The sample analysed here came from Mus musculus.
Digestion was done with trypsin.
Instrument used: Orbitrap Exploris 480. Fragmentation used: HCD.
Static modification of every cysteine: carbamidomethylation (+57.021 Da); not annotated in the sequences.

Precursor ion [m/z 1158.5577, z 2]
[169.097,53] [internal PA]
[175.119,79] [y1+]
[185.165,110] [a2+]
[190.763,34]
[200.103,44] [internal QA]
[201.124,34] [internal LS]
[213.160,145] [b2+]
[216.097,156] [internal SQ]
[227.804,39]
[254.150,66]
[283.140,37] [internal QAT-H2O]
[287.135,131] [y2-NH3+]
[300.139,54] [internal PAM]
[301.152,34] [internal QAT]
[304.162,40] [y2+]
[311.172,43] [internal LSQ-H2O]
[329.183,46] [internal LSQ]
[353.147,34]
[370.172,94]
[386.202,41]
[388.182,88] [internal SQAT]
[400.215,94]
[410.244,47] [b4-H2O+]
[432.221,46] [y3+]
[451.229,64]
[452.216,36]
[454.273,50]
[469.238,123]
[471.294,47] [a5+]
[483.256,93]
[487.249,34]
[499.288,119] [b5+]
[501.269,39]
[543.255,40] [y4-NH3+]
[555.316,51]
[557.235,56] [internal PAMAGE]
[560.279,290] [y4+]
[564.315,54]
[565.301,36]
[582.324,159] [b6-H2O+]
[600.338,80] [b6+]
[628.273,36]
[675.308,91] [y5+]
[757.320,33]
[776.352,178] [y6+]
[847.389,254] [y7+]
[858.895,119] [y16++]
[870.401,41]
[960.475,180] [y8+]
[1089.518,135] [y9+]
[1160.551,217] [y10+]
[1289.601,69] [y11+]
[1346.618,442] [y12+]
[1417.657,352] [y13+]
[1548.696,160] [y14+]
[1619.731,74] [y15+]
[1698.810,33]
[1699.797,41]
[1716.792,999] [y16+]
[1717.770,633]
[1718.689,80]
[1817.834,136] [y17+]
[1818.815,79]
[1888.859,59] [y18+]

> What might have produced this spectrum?
#1 VLSQATPAMAGEAELATDQQER (99%)